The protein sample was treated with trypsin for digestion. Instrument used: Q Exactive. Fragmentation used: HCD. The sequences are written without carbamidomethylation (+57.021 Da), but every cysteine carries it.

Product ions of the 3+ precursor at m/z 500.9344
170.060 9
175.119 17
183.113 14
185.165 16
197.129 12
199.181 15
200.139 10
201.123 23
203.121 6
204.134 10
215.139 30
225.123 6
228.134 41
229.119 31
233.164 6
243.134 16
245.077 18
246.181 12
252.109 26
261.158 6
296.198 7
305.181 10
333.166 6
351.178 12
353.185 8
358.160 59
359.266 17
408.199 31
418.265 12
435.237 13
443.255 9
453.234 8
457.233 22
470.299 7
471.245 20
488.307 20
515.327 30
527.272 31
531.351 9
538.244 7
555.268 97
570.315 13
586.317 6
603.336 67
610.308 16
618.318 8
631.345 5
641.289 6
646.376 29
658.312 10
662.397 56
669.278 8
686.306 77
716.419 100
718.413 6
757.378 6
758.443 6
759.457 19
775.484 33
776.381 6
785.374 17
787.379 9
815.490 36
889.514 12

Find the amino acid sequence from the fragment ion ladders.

Precursor: m/z 500.9344; charge: 3+; neutral mass: 1499.781 Da.

Reading from the C-terminal end, the y series starts at water plus a proton (19.018):
y2 246.181: +227.163 = a gap that could be K + V
y3 359.266: +113.085 = L/I
y4 488.307: +129.041 = E
y5 603.336: +115.029 = D
y6 716.419: +113.083 = L/I
y7 815.490: +99.071 = V
Taking the last y ion from MH+ leaves 685.30 = a stretch that the mass alone does not identify

Stepping through the b ions from the N-terminus, beginning from a proton (1.007):
b2 252.109: +251.102 = a gap that could be H + N
b3 351.178: +99.069 = V
b4 408.199: +57.021 = G
b5 555.268: +147.069 = F
b6 686.306: +131.038 = M
b7 785.374: +99.068 = V

These singly charged ions give only part of the sequence: <gap 251.102>VGFMVLDEL<gap 227.163>. Mass does not tell L from I, so L stands for either.

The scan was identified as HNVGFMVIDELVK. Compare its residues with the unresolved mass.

251.102: HN, 251.102 by calculation
227.163: VK, 227.163 by calculation
Its calculated mass is 1499.781 Da, and the precursor gives 1499.781.

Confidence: 99%
Identified fragments: 201.12 = internal ID-CO; 229.12 = internal ID; 245.08 = internal DE; 246.18 = y_2+; 252.11 = b_2+; 333.17 = b_3-H2O+; 351.18 = b_3+; 358.16 = internal IDE; 359.27 = y_3+; 408.20 = b_4+; 457.23 = internal VIDE; 470.30 = y_4-H2O+; 488.31 = y_4+; 527.27 = a_5+; 538.24 = b_5-NH3+; 555.27 = b_5+; 603.34 = y_5+; 658.31 = a_6+; 669.28 = b_6-NH3+; 686.31 = b_6+; 716.42 = y_6+; 757.38 = a_7+; 785.37 = b_7+; 815.49 = y_7+
Likely interfering peptide: ELLDILTGK (2+, m/z 501.30): 204.13 = y_2+; 243.13 = b_2+; 305.18 = y_3+; 418.27 = y_4+; 471.25 = b_4+; 531.35 = y_5+; 646.38 = y_6+; 759.46 = y_7+